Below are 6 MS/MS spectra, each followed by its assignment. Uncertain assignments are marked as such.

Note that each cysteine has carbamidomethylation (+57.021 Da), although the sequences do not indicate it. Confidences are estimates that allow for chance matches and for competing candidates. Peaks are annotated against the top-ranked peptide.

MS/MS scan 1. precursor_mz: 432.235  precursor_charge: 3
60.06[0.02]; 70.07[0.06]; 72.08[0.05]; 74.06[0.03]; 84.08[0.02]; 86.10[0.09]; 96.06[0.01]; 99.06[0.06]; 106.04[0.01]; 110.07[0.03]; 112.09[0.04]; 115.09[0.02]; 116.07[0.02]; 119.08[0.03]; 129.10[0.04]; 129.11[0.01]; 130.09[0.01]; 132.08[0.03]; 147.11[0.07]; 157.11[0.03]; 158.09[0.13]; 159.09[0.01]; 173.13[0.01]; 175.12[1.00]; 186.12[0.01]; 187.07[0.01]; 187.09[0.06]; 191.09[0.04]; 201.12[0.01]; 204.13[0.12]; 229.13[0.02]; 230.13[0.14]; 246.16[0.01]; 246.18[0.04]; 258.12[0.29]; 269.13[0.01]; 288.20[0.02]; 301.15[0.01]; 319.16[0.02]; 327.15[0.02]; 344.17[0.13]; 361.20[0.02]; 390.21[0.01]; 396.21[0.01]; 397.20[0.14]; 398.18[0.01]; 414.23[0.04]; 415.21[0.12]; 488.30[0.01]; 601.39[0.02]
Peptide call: no peptide assigned

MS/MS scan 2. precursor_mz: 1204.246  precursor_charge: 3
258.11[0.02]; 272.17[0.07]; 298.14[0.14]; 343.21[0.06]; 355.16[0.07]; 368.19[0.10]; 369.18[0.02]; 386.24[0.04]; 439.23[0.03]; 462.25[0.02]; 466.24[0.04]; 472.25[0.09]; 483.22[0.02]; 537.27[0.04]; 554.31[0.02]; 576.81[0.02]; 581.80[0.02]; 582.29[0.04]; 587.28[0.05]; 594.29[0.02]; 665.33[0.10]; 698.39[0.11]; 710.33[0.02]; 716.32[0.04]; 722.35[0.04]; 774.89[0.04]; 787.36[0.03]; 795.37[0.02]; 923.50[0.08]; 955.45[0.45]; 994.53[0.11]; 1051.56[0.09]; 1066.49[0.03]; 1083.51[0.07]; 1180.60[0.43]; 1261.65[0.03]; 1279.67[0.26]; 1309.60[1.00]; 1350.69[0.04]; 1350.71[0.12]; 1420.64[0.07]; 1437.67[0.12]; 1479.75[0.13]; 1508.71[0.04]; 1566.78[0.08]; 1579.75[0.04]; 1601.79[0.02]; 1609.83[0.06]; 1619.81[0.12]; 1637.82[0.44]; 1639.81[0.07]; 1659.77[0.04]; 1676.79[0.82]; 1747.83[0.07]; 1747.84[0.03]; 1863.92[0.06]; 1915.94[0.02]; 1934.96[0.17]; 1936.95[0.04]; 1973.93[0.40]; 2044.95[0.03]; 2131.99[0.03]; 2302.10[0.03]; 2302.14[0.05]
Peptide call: unknown

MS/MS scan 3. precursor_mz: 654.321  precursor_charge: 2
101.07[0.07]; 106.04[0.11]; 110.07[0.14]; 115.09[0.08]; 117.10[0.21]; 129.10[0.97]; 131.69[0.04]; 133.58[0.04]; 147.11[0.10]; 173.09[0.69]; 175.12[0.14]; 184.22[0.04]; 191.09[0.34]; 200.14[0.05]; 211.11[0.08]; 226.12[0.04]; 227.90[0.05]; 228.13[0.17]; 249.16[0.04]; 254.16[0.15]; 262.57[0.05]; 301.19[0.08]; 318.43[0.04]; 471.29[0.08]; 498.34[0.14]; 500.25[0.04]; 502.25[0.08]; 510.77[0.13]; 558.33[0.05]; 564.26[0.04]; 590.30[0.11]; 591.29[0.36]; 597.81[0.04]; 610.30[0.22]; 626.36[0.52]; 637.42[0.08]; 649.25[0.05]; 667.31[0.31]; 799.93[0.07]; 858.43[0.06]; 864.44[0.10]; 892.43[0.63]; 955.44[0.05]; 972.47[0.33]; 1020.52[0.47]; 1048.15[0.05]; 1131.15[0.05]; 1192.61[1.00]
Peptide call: unidentified

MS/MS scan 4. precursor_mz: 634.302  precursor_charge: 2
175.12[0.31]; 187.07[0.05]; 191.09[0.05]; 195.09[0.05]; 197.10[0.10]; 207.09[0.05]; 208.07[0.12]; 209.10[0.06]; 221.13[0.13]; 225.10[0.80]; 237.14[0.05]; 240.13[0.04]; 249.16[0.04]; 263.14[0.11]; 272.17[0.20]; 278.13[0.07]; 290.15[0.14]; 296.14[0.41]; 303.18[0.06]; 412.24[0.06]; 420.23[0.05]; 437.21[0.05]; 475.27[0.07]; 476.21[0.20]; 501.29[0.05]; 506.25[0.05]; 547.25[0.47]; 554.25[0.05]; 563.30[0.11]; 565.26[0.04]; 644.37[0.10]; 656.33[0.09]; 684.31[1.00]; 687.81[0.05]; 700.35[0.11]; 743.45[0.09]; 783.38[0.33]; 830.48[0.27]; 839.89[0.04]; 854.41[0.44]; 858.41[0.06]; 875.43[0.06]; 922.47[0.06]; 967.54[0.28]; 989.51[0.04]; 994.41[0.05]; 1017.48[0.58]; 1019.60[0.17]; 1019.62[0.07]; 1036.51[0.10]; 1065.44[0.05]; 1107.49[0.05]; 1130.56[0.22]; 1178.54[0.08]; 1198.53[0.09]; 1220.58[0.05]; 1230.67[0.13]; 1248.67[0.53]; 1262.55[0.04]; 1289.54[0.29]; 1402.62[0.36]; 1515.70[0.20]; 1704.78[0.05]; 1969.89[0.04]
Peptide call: no peptide assigned

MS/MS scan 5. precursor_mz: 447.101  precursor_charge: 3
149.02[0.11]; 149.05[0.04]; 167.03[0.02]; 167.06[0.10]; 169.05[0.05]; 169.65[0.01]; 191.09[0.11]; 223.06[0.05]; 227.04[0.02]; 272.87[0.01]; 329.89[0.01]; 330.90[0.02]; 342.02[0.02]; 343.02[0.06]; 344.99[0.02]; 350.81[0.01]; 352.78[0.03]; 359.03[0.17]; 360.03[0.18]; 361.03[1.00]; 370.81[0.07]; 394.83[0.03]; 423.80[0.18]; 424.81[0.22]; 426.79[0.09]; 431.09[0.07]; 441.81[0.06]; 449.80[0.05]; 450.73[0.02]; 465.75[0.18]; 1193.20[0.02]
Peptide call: no confident match

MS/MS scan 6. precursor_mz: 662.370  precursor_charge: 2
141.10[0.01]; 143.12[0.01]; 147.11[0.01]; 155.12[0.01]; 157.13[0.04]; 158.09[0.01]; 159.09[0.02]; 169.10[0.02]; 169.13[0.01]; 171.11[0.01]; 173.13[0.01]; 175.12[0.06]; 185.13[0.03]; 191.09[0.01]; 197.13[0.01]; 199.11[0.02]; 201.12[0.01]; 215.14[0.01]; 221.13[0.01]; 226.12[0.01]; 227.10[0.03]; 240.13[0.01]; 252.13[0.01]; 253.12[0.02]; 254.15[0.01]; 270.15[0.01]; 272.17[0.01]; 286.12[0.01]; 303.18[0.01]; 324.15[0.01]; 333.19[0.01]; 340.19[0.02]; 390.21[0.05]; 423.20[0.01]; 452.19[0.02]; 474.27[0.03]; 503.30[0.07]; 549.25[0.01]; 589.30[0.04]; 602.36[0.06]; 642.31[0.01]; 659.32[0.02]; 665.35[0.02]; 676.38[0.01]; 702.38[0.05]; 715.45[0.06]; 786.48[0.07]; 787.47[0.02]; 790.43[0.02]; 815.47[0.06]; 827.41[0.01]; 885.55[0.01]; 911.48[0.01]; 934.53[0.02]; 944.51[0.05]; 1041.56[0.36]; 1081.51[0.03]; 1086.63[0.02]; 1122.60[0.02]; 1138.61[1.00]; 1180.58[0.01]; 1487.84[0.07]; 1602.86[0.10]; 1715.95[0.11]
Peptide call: no reliable match

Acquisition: The sample is from Streptomyces rimosus subsp. rimosus. Protease: trypsin. Run on Q Exactive HF. Note that fragments of known charge are reported as if singly charged.